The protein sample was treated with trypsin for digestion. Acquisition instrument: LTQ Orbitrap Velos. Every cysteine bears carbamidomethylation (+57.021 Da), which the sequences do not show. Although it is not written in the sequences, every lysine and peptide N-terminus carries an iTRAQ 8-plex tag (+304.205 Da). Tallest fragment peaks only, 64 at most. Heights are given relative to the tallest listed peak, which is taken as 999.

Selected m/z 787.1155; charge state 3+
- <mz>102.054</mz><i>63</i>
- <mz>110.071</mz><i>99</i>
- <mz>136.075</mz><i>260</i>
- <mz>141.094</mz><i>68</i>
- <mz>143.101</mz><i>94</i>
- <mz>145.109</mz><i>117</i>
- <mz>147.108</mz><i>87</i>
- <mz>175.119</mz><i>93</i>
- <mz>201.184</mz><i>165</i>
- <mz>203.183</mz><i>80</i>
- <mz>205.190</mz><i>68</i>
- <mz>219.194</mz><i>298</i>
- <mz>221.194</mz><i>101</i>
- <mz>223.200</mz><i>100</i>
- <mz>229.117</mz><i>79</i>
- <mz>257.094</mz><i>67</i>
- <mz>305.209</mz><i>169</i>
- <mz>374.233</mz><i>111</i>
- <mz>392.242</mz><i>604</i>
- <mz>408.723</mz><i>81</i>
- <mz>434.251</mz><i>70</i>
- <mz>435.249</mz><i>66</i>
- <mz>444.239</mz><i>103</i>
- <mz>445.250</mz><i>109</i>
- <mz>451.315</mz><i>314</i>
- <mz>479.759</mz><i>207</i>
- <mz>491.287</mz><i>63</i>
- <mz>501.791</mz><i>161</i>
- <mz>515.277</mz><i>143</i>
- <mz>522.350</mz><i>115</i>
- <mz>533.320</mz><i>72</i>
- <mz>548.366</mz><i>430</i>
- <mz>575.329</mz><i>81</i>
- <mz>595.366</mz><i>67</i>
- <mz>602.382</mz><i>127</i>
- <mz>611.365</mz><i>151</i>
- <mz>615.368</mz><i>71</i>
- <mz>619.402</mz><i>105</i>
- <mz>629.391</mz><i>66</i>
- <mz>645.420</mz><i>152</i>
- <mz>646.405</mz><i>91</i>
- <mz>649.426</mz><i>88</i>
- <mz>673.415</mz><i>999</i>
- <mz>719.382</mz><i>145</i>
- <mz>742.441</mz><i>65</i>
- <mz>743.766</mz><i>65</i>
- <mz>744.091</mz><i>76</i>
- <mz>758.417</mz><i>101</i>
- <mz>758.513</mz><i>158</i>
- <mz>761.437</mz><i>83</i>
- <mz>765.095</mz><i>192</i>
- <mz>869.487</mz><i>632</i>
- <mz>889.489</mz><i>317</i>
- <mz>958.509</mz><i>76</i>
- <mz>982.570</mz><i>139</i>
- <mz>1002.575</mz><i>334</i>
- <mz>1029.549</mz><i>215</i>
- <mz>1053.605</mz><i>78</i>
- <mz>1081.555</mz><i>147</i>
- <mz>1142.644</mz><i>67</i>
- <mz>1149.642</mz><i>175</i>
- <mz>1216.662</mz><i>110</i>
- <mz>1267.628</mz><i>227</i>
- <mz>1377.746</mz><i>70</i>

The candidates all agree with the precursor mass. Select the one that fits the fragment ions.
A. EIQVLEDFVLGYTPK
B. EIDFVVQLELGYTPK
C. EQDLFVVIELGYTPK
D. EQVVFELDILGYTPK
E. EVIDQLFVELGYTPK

Option E: EVIDQLFVELGYTPK. b and y ions matched in the spectrum: 8 for A, 8 for B, 8 for C, 9 for D and 14 for E.

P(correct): 0.99
Fragment ions: y1 at 451.315; y2 at 548.366; y3 at 649.426; y5 at 869.487; y5++ at 435.249; y6 at 982.570; b1 at 434.251; b2 at 533.320; b3 at 646.405; b4 at 761.437; b5 at 889.489; b6 at 1002.575; b7 at 1149.642; b9 at 1377.746; E immonium at 102.054; Y immonium at 136.075; intact tag at 305.209